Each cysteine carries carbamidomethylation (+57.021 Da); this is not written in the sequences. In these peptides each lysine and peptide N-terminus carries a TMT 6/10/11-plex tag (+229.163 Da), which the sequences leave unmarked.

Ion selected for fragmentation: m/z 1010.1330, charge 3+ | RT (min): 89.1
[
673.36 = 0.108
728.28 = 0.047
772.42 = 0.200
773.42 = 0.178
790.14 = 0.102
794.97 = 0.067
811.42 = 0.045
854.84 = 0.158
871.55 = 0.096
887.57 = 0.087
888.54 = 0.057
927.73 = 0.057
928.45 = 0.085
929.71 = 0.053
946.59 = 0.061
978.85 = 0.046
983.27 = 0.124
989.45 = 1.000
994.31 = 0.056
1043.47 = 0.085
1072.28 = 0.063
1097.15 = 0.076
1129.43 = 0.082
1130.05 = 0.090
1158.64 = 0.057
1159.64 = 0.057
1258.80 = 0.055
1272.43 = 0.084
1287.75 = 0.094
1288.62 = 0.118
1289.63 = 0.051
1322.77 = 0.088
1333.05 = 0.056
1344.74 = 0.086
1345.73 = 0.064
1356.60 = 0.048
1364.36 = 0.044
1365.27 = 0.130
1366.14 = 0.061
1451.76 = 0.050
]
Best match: APQSDEATEEGPHEM[+15.9949]MGVDVGELAQR - 65% or APQSDEATEEGPHEMM[+15.9949]GVDVGELAQR - 35%
Protein: Nucleolar protein 1 (PAPYR_1303, A0ABQ8UXL4)
Protein positions: 94-119
Protein's organism: Paratrimastix pyriformis
Annotation under the best match: 673.36: y_6, 728.28: b_5, 772.42: y_7, 790.14: b_13++, 854.84: b_14++, 871.55: y_16++, 887.57: y_8, 888.54: y_8 isotope, 928.45: b_7, 1043.47: y_10, 1129.43: b_19++, 1158.64: b_9, 1287.75: b_10, 1344.74: b_11, 1345.73: b_11 isotope

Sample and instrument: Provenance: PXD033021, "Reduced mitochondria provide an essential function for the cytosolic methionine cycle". Sample species: Paratrimastix pyriformis. Recorded for this sample: material: cells; tmt channels: differential centrifugation subcellular fractions (LOPIT). Protein digestion was performed with trypsin. Mass spectrometer: Orbitrap Fusion. Fragmentation method: CID. Fragment masses are of low resolution, good to about 0.5 m/z.